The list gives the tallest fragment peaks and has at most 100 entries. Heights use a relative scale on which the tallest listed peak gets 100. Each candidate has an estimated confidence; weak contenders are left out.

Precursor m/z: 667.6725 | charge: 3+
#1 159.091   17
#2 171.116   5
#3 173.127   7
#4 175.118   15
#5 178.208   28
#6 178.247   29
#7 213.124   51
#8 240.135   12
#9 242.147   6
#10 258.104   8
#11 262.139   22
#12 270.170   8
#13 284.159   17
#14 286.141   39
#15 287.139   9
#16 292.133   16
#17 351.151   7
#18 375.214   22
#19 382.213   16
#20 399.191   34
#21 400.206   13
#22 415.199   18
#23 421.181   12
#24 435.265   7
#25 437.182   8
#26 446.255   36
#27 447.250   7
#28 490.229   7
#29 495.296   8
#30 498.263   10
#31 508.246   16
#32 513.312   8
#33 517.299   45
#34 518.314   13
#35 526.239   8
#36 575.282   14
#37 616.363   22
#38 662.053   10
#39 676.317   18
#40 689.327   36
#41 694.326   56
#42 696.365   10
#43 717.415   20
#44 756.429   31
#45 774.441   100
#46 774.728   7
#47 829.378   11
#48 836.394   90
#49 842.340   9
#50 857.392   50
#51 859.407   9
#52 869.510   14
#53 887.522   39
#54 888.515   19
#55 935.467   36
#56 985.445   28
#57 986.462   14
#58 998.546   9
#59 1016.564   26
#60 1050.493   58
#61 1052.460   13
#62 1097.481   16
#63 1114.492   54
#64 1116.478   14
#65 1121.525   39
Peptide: KESYWYQELGTVAAIDK
Estimated confidence: 70%
Runners-up: KESYWYQEIGTVAAIDK (30%)
Neutral mass: 1999.996 Da
Annotated peaks under the best match: 159.09 [imm(W)]; 240.14 [b2-H2O]; 262.14 [y2]; 292.13 [internal YQ]; 435.27 [y9-H2O(2+)]; 437.18 [internal SYW]; 446.26 [y4]; 490.23 [b4-H2O]; 508.25 [b4]; 517.30 [y5]; 616.36 [y6]; 676.32 [b5-H2O]; 694.33 [b5]; 717.42 [y7]; 756.43 [y8-H2O]; 774.44 [y8]; 857.39 [b6]; 869.51 [y9-H2O]; 887.52 [y9]; 985.45 [b7]; 998.55 [y10-H2O]; 1016.56 [y10]; 1114.49 [b8]

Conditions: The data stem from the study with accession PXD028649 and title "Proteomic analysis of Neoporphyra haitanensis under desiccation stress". Species sampled: Pyropia haitanensis. Sample details: material: thalli; treatment: hydrated (control). enzyme=trypsin. The mass spectrometer used was Orbitrap Fusion Lumos, with HCD as the fragmentation method.